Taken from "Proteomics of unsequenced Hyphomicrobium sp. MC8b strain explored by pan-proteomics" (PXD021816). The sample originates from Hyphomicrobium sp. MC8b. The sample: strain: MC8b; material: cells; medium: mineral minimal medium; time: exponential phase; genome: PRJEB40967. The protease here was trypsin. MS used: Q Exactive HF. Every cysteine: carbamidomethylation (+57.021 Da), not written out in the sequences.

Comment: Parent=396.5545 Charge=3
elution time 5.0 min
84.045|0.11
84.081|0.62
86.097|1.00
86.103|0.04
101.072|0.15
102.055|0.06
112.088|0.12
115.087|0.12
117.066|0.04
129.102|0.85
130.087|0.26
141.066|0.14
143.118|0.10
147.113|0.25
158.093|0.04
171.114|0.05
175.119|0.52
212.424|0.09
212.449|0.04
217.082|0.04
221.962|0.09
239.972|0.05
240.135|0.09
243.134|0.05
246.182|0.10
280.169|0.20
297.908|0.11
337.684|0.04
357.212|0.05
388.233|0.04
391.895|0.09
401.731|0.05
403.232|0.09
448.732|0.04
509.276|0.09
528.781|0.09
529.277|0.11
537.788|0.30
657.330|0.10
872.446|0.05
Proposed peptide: LGSQKDRVER
Confidence: 0.99
Matched intensity: 61%
Backbone bonds with an ion: 7 of 9
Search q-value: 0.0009
Observed mass: 1186.642 Da
Order not fixed by the main ion series: S3-Q4, V8-E9
Marked peaks:
Imm-L/I 86.097
Imm-K-NH3 84.081
y1 175.119
y9^2 537.788
y4^2 280.169
Imm-Q 101.072
Imm-R-NH3 112.088
Imm-E-H2O 84.045
y9-NH3^2 529.277
a2 143.118
y5-NH3 657.330
y8^2 509.276
b3-H2O 240.135
y3 403.232
y9-H2O^2 528.781
Imm-E 102.055
y6^2 401.731
b2 171.114
y1-NH3 158.093
y5^2 337.684